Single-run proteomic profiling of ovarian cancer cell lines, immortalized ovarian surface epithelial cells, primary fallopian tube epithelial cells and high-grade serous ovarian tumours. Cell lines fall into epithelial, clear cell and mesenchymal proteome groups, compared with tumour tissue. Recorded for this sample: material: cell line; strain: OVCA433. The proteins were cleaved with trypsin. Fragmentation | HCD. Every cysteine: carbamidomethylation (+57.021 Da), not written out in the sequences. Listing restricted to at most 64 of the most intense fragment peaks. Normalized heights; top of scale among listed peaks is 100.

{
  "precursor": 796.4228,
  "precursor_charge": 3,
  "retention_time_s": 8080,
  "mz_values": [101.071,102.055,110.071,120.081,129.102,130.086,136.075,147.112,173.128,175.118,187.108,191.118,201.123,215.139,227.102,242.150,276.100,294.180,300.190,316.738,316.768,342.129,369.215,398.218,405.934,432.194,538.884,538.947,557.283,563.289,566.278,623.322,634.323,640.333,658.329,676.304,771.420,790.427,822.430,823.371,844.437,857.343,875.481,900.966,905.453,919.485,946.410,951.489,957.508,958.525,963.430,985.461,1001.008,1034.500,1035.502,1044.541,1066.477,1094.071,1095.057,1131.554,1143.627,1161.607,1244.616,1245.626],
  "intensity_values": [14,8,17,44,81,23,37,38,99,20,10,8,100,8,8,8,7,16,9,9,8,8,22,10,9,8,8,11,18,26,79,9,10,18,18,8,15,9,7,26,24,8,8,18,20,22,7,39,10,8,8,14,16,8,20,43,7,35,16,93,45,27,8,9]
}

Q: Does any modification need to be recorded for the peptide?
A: Modifications to report: none.

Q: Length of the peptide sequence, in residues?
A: Its length is 21 residues.

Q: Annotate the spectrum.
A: 147.112 y1; 790.427 y6; 905.453 y7; 1034.500 y8; 1131.554 y9; 566.278 y9++; 900.966 y15++; 951.489 y16++; 1001.008 y17++; 1044.541 y18++; 1094.071 y19++; 201.123 b2; 300.190 b3; 1143.627 b11; 129.102 y1-H2O; 130.086 y1-NH3; 369.215 b4-H2O; 173.128 a2; 187.108 int(VS); 227.102 int(PE); 342.129 int(PED); 102.055 imm E

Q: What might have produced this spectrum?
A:
1. SLVSVTKEGLELPEDEEEKKK, probability 0.99